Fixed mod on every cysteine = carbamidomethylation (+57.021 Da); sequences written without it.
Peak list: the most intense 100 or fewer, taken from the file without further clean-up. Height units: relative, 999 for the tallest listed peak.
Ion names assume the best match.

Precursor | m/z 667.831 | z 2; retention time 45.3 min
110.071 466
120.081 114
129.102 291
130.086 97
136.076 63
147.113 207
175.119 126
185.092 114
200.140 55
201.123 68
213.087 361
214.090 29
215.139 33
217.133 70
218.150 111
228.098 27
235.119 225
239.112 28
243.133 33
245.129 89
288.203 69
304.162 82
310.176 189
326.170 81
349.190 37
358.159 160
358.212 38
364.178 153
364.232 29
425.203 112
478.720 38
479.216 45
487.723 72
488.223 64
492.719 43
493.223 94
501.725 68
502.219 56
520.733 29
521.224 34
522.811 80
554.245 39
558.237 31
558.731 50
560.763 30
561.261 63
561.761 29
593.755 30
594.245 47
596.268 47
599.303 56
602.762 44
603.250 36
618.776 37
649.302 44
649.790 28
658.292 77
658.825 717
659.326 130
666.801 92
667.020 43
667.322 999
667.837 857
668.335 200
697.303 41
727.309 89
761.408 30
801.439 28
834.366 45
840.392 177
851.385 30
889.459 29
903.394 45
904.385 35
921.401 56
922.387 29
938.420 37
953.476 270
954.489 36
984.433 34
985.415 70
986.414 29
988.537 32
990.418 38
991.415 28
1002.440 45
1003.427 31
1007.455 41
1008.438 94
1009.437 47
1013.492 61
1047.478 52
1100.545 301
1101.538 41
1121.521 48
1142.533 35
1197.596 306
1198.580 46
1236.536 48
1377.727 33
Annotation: y1 (175.119) | y2 (304.162) | y4 (596.268) | y5 (727.309) | y6 (840.392) | y7 (953.476) | y8 (1100.545) | y9 (1197.596) | y9^2 (599.303) | b2 (235.119) | b3-H2O (364.178) | b8-H2O (1013.492) | b9-H2O (1142.533) | prec-H2O^2 (658.825) | internal PF-CO (217.133) | internal PF (245.129) | internal PFI (358.212) | imm(H) (110.071) | imm(F) (120.081) | imm(Y) (136.076) | prec-H2O^2 iso1 (659.326)
Leading candidate: HPFILMYEER
Conf.: almost certain, 99%
Runners-up: -
Modified residues: none
Explained intensity: 35%
Bond coverage: 8 of 9
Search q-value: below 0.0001
Observed mass: 1333.647 Da

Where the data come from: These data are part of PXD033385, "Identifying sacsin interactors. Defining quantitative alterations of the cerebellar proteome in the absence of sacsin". Species listed for the study: Homo sapiens and Mus musculus. Experimental condition: strain: C57BL/6; material: cerebellum; genotype: wild type; extract: whole tissue lysate (8 M urea); method: Orbitrap Exploris 480. The digestion used trypsin. Which fragmentation method? HCD.